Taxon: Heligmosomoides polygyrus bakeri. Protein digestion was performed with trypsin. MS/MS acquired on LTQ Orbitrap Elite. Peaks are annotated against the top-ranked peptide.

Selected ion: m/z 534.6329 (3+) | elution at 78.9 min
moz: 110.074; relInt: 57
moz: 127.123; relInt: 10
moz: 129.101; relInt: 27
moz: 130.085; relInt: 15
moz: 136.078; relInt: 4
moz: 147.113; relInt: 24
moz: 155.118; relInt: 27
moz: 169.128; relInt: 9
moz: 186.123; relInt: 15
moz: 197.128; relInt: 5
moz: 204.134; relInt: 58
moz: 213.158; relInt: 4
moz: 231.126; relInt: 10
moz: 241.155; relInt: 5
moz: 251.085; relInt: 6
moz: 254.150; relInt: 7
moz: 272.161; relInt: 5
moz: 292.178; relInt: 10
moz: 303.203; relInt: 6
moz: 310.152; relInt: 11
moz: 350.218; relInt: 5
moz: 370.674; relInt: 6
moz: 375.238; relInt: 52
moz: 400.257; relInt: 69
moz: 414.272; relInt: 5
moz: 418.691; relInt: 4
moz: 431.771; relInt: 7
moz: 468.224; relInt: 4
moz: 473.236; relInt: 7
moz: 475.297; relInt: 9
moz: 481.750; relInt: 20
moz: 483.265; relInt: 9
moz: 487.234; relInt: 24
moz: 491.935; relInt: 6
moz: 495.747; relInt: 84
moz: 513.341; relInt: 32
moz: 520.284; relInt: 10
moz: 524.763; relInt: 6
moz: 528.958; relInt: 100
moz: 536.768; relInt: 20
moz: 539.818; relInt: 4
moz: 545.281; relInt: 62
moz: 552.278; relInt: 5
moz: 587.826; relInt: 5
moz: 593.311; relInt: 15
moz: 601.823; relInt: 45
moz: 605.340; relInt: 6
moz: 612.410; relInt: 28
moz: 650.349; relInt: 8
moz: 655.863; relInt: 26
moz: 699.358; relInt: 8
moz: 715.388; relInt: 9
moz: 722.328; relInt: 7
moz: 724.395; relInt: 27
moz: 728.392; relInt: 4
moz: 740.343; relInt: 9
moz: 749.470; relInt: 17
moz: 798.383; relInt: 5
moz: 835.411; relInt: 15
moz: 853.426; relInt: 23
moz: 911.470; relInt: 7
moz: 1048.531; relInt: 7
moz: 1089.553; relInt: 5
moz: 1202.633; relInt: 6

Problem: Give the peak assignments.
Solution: 147.11 y1, 204.13 y2, 303.20 y3, 400.26 y4, 513.34 y5, 612.41 y6, 749.47 y7, 375.24 y7^2, 475.30 y9^2, 539.82 y10^2, 605.34 y11^2, 655.86 y12^2, 724.40 y13^2, 483.27 y13^3, 155.12 b1, 292.18 b2, 740.34 b6, 370.67 b6^2, 853.43 b7, 495.75 b8^2, 1089.55 b9, 545.28 b9^2, 1202.63 b10, 601.82 b10^2, 650.35 b11^2, 728.39 b13^2, 129.10 y1-H2O, 130.09 y1-NH3, 186.12 y2-H2O, 715.39 y13-H2O^2, 722.33 b6-H2O, 835.41 b7-H2O, 487.23 b8-NH3^2, 536.77 b9-NH3^2, 593.31 b10-NH3^2, 127.12 a1, 528.96 precursor-NH3^3, 197.13 int. PV, 213.16 int. VI, 254.15 int. PVG, 350.22 int. LHV, 110.07 Imm-H

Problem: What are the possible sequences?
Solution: [Delta:H(2)C(2)]-KHTMESLHVIPVGK
Assignment confidence: very likely, 85%